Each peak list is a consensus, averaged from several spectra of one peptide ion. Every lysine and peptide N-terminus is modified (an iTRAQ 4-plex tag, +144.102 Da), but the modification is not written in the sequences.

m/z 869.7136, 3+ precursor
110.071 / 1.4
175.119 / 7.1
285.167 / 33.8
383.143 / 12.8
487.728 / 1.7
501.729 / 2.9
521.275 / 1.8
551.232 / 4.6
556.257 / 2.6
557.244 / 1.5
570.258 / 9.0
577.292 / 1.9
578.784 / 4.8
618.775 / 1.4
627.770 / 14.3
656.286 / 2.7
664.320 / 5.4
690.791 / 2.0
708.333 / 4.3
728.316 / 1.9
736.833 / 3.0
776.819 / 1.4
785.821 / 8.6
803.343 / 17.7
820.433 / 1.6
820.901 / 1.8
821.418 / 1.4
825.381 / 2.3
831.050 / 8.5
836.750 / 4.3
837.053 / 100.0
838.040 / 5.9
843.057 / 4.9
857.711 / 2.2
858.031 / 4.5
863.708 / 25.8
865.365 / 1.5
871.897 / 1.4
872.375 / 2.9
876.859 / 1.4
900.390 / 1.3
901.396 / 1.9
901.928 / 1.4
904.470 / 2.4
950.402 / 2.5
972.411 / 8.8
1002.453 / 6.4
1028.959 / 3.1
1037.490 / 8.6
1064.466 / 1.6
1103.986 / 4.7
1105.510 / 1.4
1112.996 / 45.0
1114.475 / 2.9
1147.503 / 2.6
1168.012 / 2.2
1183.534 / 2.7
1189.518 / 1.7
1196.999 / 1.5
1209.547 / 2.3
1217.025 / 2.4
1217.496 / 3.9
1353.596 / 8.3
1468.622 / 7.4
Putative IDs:
* AS(+79.97)PALGSGHHDGSGDSLEMSSLDR, confident
Elemental formula: C99[13C]3H164N32[15N]O43PS
Calculated monoisotopic mass: 2606.1190 Da
Explained intensity: 85%
Backbone bonds with an ion: 15 of 23
From protein: Mitochondrial import receptor subunit TOM70 (Tomm70, Q9CZW5)
Location: 93-116
Protein's organism: Mus musculus
Order not fixed by the main ion series: A1-S2, G6-S7, G8-H9, S16-E18, S20-D23
Marked peaks: 175.12 -> y1 | 577.29 -> y5 | 708.33 -> y6 | 1037.49 -> y9 | 1209.55 -> y11 | 1353.60 -> y13 | 1468.62 -> y14 | 803.34 -> y15++ | 900.39 -> y17++ | 972.41 -> y19++ | 1028.96 -> y20++ | 1064.47 -> y21++ | 1113.00 -> y22++ | 383.14 -> b2 | 551.23 -> b4 | 664.32 -> b5 | 1002.45 -> b9 | 501.73 -> b9++ | 570.26 -> b10++ | 627.77 -> b11++ | 656.29 -> b12++ | 728.32 -> b14++ | 785.82 -> b15++ | 950.40 -> b18++ | 1217.03 -> b23++ | 1103.99 -> y22-H2O++ | 1147.50 -> y23-H3PO4++ | 285.17 -> b2-H3PO4 | 904.47 -> b9-H3PO4 | 521.28 -> b10-H3PO4++ | 578.78 -> b11-H3PO4++ | 618.78 -> b11-H2O++ | 690.79 -> b13-H2O++ | 736.83 -> b15-H3PO4++ | 776.82 -> b15-H2O++ | 1168.01 -> b23-H3PO4++ | 837.05 -> precursor-H3PO4+++ | 863.71 -> precursor-H2O+++ | 110.07 -> imm(H)

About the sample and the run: Sample source (organism): Mus musculus. Note that fragmentation was by HCD.